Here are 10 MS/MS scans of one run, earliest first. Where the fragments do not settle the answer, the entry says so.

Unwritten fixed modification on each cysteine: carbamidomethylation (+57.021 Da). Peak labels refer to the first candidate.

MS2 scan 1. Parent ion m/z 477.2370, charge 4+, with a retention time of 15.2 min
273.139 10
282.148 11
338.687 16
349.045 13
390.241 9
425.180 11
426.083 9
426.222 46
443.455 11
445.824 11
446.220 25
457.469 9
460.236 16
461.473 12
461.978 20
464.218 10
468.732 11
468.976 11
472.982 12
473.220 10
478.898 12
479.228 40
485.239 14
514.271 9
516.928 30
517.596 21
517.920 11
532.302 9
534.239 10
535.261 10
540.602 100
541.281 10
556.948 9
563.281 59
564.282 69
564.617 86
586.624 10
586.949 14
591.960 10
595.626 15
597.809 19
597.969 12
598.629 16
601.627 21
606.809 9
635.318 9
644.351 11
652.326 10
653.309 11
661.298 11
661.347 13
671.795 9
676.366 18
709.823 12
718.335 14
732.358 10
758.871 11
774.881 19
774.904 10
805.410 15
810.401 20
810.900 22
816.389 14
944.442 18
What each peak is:
426.222 → y3
563.281 → y4
676.366 → y5
338.687 → y5²⁺
805.410 → y6
718.335 → y11²⁺
479.228 → y11³⁺
774.881 → y12²⁺
516.928 → y12³⁺
810.401 → y13²⁺
540.602 → y13³⁺
564.282 → y14³⁺
597.969 → y15³⁺
709.823 → y11-NH3²⁺
472.982 → precursor-NH3⁴⁺
564.617 → y14³⁺+i
810.900 → y13²⁺+i
Best candidate: NTAALDRETEELHHNR (prob. 99%)

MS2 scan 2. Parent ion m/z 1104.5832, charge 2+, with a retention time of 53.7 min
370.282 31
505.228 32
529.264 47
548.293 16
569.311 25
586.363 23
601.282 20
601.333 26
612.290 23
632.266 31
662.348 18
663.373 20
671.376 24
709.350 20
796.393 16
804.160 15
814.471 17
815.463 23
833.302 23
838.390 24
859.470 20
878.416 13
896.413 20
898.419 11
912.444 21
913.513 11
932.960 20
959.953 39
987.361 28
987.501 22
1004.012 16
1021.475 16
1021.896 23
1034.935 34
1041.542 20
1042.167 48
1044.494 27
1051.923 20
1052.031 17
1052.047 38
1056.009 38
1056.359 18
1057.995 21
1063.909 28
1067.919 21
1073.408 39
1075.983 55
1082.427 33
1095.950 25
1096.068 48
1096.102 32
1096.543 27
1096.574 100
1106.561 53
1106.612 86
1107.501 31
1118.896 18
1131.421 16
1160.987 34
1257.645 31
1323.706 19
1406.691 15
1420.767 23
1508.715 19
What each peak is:
612.290 → y5
796.393 → y7
370.282 → b3
586.363 → b5
814.471 → b7
1096.068 → precursor-NH3²⁺
1096.574 → precursor-NH3²⁺+i
Best candidate: KKLESDINELEIALDHANR (prob. 55%); else NLQGVKQVAYSTYTDVKHR picked at isotope +1 (prob. 15%)

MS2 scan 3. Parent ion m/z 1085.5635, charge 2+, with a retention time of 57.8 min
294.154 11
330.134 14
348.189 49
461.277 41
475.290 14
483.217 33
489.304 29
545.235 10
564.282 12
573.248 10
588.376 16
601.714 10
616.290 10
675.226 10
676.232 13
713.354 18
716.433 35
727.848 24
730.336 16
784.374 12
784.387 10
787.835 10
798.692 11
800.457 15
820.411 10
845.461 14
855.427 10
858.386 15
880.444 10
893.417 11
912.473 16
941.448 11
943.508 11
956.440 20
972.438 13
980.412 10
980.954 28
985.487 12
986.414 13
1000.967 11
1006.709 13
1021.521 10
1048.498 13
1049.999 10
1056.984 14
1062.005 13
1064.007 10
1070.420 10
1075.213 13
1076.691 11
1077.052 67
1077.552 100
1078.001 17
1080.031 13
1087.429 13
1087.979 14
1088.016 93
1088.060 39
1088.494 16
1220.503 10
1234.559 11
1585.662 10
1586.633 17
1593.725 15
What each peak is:
348.189 → y4
461.277 → y5
716.433 → y8
845.461 → y9
1021.521 → y19²⁺
956.440 → b8
727.848 → b12²⁺
784.387 → b13²⁺
855.427 → b15²⁺
1077.052 → precursor-NH3²⁺
1077.552 → precursor-NH3²⁺+i
Best candidate: QAQVERDELQQELAAIGSGK (prob. 90%)

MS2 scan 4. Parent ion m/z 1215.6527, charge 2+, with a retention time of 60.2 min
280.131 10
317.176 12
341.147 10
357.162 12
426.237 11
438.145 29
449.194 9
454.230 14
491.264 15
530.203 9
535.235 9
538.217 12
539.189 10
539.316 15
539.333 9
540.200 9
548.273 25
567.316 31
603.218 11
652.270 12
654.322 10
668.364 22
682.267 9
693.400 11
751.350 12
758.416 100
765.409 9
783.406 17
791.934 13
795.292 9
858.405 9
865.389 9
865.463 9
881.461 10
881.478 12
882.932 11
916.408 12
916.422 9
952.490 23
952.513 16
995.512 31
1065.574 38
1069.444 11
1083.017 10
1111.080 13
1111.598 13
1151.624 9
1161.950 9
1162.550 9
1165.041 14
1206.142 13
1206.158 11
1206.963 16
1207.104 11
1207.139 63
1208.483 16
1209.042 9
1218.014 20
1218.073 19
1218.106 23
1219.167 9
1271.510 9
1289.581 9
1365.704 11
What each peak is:
491.264 → y5
548.273 → y6
758.416 → y8
952.490 → y10
1065.574 → y11
881.478 → y19²⁺
783.406 → b7
1365.704 → b14
1207.139 → precursor-NH3²⁺
Best candidate: LPNDKTNVNGGAIALGHPLGASGTR (prob. 90%)

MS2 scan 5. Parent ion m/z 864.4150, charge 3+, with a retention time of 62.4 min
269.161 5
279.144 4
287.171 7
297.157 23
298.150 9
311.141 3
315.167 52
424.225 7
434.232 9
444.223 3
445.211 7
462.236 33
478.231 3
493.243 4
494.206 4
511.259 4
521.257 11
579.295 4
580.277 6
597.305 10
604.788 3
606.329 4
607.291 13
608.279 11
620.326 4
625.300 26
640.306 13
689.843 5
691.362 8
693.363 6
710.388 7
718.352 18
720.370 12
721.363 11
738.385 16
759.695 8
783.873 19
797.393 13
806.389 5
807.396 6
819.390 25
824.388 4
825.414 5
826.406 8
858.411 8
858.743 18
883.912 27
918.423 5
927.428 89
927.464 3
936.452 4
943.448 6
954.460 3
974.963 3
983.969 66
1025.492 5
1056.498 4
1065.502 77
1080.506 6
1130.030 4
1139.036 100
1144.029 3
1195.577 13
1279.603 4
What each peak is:
521.257 → y5
620.326 → y6
691.362 → y7
806.389 → y8
943.448 → y9
1080.506 → y10
604.788 → y11²⁺
1279.603 → y12
640.306 → y12²⁺
689.843 → y13²⁺
718.352 → y14²⁺
783.873 → y15²⁺
819.390 → y16²⁺
883.912 → y17²⁺
927.428 → y18²⁺
983.969 → y19²⁺
1065.502 → y20²⁺
1139.036 → y21²⁺
759.695 → y21³⁺
1195.577 → y22²⁺
797.393 → y22³⁺
315.167 → b3
462.236 → b4
625.300 → b5
738.385 → b6
825.414 → b7
954.460 → b8
1025.492 → b9
918.423 → y18-H2O²⁺
974.963 → y19-H2O²⁺
1056.498 → y20-H2O²⁺
1130.030 → y21-H2O²⁺
297.157 → b3-H2O
444.223 → b4-H2O
445.211 → b4-NH3
607.291 → b5-H2O
608.279 → b5-NH3
720.370 → b6-H2O
721.363 → b6-NH3
936.452 → b8-H2O
287.171 → a3
597.305 → a5
710.388 → a6
858.411 → precursor-H2O³⁺
858.743 → precursor-NH3³⁺
311.141 → internal FY
424.225 → internal IFY
511.259 → internal SIFY
Best candidate: NSIFYLSEAMGVAQHHDAVSGTEK (prob. 99%)

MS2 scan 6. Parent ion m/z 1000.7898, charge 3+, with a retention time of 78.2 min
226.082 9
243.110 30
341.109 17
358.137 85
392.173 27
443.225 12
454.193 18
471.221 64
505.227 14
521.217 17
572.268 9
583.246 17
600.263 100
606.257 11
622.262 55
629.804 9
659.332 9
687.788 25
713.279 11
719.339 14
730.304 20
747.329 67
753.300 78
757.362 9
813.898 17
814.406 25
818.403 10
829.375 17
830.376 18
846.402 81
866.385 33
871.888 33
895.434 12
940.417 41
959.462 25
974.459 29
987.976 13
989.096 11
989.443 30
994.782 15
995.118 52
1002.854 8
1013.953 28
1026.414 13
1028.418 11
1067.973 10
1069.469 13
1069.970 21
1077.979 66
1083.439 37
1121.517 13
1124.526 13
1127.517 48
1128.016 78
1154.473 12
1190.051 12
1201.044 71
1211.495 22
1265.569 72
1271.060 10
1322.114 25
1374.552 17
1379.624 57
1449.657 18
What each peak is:
392.173 → y3
521.217 → y4
622.262 → y5
753.300 → y6
866.385 → y7
1026.414 → y8
1083.439 → y9
1154.473 → y10
1211.495 → y11
606.257 → y11²⁺
1374.552 → y12
687.788 → y12²⁺
871.888 → y16²⁺
940.417 → y17²⁺
1013.953 → y18²⁺
1077.979 → y19²⁺
1127.517 → y20²⁺
1201.044 → y21²⁺
1265.569 → y22²⁺
1322.114 → y23²⁺
1379.624 → y24²⁺
243.110 → b2
358.137 → b3
471.221 → b4
600.263 → b5
747.329 → b6
846.402 → b7
974.459 → b8
1121.517 → b9
629.804 → b10²⁺
757.362 → b13²⁺
813.898 → b14²⁺
895.434 → b15²⁺
959.462 → b17²⁺
987.976 → b18²⁺
1067.973 → b19²⁺
1124.526 → b20²⁺
1190.051 → b21²⁺
1069.469 → y19-NH3²⁺
226.082 → b2-NH3
341.109 → b3-NH3
454.193 → b4-NH3
583.246 → b5-NH3
730.304 → b6-NH3
829.375 → b7-NH3
443.225 → a4
572.268 → a5
719.339 → a6
818.403 → a7
994.782 → precursor-H2O³⁺
995.118 → precursor-NH3³⁺
505.227 → internal DLEF
814.406 → b14²⁺+i
830.376 → b7-NH3+i
1069.970 → y19-NH3²⁺+i
1128.016 → y20²⁺+i
Best candidate: NQDLEFVQFHPTGIYGAGCLMTEGCR (prob. 99%)

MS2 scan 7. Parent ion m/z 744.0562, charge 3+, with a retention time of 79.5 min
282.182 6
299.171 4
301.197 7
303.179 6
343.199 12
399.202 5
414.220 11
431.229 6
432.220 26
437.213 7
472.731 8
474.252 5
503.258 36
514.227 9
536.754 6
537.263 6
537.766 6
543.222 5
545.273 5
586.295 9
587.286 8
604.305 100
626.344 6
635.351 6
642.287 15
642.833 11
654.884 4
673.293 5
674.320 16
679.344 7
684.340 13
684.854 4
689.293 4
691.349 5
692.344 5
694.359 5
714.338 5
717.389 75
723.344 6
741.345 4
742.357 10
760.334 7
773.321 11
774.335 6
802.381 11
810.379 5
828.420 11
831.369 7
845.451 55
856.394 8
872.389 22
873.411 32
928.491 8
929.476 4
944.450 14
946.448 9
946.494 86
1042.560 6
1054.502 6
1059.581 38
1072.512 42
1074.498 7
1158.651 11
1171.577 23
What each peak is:
303.179 → y2
432.220 → y3
503.258 → y4
604.305 → y5
717.389 → y6
845.451 → y7
946.494 → y8
1059.581 → y9
1158.651 → y10
431.229 → b4
545.273 → b6
674.320 → b7
802.381 → b8
873.411 → b9
944.450 → b10
1072.512 → b11
1171.577 → b12
586.295 → y5-H2O
587.286 → y5-NH3
828.420 → y7-NH3
414.220 → y7-H2O²⁺
928.491 → y8-H2O
929.476 → y8-NH3
1042.560 → y9-NH3
635.351 → y11-NH3²⁺
282.182 → b3-H2O
856.394 → b9-NH3
1054.502 → b11-H2O
299.171 → internal AQV
343.199 → internal LTQ
399.202 → internal QAAQ
Best candidate: ISVMGGEQAAQVLTQITAEQR (prob. 99%)

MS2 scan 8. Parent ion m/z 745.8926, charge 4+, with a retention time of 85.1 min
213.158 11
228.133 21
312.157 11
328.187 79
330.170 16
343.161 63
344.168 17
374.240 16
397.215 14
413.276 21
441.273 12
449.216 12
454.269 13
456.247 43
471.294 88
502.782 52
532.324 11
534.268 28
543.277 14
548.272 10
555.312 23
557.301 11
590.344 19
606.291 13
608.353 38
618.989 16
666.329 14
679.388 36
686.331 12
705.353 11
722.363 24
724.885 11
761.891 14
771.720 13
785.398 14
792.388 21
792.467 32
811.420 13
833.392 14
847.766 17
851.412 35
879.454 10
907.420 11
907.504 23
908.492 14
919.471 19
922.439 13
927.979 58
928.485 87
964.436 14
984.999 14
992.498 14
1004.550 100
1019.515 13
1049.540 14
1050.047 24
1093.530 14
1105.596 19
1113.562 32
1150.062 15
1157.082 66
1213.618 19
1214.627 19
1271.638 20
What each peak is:
908.492 → y8
879.454 → y16²⁺
927.979 → y17²⁺
618.989 → y17³⁺
992.498 → y18²⁺
1113.562 → y20²⁺
1157.082 → y21²⁺
771.720 → y21³⁺
1213.618 → y22²⁺
213.158 → b2
328.187 → b3
441.273 → b4
555.312 → b5
454.269 → y4-H2O
228.133 → y4-NH3²⁺
919.471 → y17-NH3²⁺
413.276 → a4
343.161 → internal DIN
456.247 → internal IDIN
534.268 → internal PDLAH
928.485 → y17²⁺+i
Best candidate: VIDINLSELEPHVNGPFTPDLAHPIDK (prob. 90%)

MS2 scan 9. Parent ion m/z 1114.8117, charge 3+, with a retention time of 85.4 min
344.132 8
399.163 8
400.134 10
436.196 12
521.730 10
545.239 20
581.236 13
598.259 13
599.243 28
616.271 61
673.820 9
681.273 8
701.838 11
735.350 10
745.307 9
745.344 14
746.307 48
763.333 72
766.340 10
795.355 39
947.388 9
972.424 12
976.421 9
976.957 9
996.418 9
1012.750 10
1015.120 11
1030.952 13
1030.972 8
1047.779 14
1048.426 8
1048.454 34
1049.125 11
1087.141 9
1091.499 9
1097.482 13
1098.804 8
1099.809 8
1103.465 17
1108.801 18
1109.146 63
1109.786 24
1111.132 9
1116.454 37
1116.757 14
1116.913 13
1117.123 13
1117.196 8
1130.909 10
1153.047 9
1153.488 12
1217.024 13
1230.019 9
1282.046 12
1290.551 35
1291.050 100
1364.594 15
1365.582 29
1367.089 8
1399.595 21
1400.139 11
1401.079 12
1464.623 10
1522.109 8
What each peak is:
436.196 → y4
795.355 → y7
1048.454 → y17²⁺
1290.551 → y21²⁺
1399.595 → y23²⁺
545.239 → b6
616.271 → b7
763.333 → b8
1217.024 → b21²⁺
681.273 → y6-NH3
1364.594 → y12-H2O
1365.582 → y12-NH3
1282.046 → y21-NH3²⁺
399.163 → b5-H2O
598.259 → b7-H2O
599.243 → b7-NH3
746.307 → b8-NH3
972.424 → b17-NH3²⁺
1108.801 → precursor-H2O³⁺
1109.146 → precursor-NH3³⁺
1291.050 → y21²⁺+i
Best candidate: SNTGGQAFPQCVFDHWQVMNQDPFDDSSK (prob. 90%)

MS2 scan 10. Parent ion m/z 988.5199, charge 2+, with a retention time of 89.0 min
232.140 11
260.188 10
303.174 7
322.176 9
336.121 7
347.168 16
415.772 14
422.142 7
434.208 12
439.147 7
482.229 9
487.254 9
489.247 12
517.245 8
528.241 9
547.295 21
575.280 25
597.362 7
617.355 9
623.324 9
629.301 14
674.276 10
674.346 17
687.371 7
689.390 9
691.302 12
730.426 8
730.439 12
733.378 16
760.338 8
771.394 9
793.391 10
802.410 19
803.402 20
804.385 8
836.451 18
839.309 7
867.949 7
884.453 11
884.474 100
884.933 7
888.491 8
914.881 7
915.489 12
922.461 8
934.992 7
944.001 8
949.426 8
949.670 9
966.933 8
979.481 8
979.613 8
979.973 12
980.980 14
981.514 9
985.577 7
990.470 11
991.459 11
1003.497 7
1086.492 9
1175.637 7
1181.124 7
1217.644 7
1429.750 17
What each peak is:
232.140 → y2
347.168 → y3
575.280 → y5
674.346 → y6
802.410 → y7
915.489 → y8
1429.750 → y12
884.474 → y15²⁺
434.208 → b4
547.295 → b5
733.378 → b6
944.001 → y16-H2O²⁺
Best candidate: AHPQIWNTLLQVLDDGR (prob. 99%)

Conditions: The sample was obtained from Adineta vaga. Bdelloid rotifer Adineta vaga was exposed to X-ray radiation and its soluble proteome was compared with non-irradiated animals at several times after irradiation. The aim was to find proteins induced by ionizing radiation, such as a horizontally acquired DNA ligase. For digestion, trypsin was used. Tandem mass spectra were obtained on timsTOF Pro.